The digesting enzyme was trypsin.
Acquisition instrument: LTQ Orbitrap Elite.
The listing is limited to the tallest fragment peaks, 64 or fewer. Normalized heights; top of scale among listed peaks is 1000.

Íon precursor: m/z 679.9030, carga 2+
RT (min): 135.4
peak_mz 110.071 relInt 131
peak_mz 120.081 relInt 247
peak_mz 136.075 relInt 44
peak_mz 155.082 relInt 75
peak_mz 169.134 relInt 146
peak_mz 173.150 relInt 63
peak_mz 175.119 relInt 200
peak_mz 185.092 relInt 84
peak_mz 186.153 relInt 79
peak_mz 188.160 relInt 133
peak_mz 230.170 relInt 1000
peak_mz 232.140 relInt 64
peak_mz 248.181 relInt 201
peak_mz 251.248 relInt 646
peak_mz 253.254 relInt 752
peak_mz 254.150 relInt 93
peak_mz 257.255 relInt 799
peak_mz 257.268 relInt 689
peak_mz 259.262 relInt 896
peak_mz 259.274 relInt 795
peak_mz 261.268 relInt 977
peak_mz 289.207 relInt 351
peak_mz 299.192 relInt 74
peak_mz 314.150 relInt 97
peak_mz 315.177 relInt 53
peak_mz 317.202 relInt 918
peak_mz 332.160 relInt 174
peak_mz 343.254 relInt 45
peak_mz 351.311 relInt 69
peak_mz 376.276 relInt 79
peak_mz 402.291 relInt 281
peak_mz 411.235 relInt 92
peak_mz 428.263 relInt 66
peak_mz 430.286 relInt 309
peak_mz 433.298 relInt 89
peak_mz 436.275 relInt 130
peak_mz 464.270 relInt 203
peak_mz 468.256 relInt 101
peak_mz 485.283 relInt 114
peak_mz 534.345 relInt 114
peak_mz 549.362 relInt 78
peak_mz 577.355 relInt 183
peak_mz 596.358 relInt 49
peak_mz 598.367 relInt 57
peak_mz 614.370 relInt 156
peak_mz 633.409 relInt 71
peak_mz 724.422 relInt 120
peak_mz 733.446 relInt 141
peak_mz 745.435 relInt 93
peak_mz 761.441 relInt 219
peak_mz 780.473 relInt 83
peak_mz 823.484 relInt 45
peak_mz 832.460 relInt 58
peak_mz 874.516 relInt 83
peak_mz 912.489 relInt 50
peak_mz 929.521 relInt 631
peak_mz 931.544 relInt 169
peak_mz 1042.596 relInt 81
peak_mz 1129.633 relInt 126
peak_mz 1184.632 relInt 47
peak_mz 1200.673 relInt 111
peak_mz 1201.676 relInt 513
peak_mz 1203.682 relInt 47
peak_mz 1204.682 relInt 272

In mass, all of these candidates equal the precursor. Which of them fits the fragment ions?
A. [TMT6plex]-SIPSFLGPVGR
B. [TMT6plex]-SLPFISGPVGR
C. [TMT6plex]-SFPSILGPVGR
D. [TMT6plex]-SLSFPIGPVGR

Best fit: A

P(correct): 0.99
Fragment annotation:
* 120.081 = imm. F
* 175.119 = y1
* 230.170 = tag ion
* 232.140 = y2
* 254.150 = int(GPV)
* 289.207 = a1
* 314.150 = int(PSF-18)
* 317.202 = b1
* 332.160 = int(PSF)
* 402.291 = a2
* 411.235 = y4-17
* 428.263 = y4
* 430.286 = b2
* 468.256 = y5-17
* 485.283 = y5
* 596.358 = b4-18
* 598.367 = y6
* 614.370 = b4
* 733.446 = a5
* 745.435 = y7
* 761.441 = b5
* 832.460 = y8
* 874.516 = b6
* 912.489 = y9-17
* 929.521 = y9
* 931.544 = b7
* 1042.596 = y10
Probably mixed in: [TMT6plex]-SFIFVTGK[TMT6plex] (2+), giving y1 376.276, y2 433.298, b2 464.270, y3 534.345, b3 577.355, y4 633.409, b4 724.422